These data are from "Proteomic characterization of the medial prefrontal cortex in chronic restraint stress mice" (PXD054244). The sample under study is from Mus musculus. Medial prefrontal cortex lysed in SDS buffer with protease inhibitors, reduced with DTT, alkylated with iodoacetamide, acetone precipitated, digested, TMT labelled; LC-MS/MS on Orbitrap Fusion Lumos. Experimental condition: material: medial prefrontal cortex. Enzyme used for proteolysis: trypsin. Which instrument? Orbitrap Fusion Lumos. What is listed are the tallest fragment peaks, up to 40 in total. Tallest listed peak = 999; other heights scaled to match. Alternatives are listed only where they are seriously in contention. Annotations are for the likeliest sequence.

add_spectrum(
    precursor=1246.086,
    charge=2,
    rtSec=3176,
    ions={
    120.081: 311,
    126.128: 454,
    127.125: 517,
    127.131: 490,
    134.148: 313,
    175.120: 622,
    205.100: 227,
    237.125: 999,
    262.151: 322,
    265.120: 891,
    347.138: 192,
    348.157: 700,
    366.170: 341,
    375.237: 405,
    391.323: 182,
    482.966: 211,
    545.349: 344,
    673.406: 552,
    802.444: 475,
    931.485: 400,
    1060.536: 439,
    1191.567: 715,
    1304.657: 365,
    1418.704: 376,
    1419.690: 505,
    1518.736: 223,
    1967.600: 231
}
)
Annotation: y1 +R at 175.120 | y2 +S at 262.151 | y3 +I at 375.237 | y5 +GI at 545.349 | y6 +Q at 673.406 | y7 +E at 802.444 | y8 +E at 931.485 | y9 +E at 1060.536 | y10 +M at 1191.567 | y11 +I at 1304.657 | y12 +N at 1418.704 | b2 +TY at 265.120 | b3 +T at 366.170 | b3-H2O at 348.157 | a2 at 237.125 | int(MGTG) at 347.138 | F immonium at 120.081
Suggested sequence: TYTMGTGFDVNIMEEEQGIISR
Probability: 99%
PTMs: none | Elemental formula: C106H167N27O38S2 | Explained intensity: 72% | Bonds covered: 13 of 21 | Source protein: Kinesin-like protein KIF21A (Kif21a, Q9QXL2) | Protein positions: 95-116 | Measured neutral mass: 2490.157 Da | Order taken from the database: T1-Y2, M4-V10, G18-I19